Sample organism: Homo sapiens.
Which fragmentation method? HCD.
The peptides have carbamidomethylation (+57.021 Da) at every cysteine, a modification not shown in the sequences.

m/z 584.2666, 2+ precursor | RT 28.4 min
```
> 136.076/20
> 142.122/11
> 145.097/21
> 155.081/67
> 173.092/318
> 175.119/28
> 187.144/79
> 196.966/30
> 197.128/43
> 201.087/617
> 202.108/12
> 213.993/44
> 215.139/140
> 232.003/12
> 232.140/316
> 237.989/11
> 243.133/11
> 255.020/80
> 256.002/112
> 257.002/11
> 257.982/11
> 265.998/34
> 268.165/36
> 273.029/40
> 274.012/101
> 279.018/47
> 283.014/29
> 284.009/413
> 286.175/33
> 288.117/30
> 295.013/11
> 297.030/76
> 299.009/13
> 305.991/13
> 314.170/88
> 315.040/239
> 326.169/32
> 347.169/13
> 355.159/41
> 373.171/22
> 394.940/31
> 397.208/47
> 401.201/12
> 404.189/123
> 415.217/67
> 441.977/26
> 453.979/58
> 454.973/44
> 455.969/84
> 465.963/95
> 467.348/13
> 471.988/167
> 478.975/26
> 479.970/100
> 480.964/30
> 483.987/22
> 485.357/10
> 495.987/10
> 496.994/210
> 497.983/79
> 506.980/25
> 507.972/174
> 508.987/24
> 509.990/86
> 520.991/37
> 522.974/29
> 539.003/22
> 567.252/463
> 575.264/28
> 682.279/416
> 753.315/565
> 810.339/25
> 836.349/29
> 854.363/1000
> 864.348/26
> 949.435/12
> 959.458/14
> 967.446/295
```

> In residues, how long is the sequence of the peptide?
11 residues.

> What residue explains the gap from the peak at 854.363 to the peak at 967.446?
The gap is 113.083, which matches leucine or isoleucine (L/I), residue mass 113.084.

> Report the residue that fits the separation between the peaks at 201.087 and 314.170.
The two peaks differ by 113.083; this matches leucine or isoleucine (L/I), residue mass 113.084.

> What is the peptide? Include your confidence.
1. AEITADYGDGR [0.99]

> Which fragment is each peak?
175.119 = y1, 232.140 = y2, 347.169 = y3, 404.189 = y4, 567.252 = y5, 682.279 = y6, 753.315 = y7, 854.363 = y8, 967.446 = y9, 201.087 = b2, 314.170 = b3, 415.217 = b4, 836.349 = y8-H2O, 949.435 = y9-H2O, 397.208 = b4-H2O, 173.092 = a2, 286.175 = a3, 575.264 = parent-H2O++, 187.144 = int IT-CO, 197.128 = int IT-H2O, 215.139 = int IT, 243.133 = int EI, 288.117 = int TAD, 401.201 = int ITAD, 136.076 = immonium Y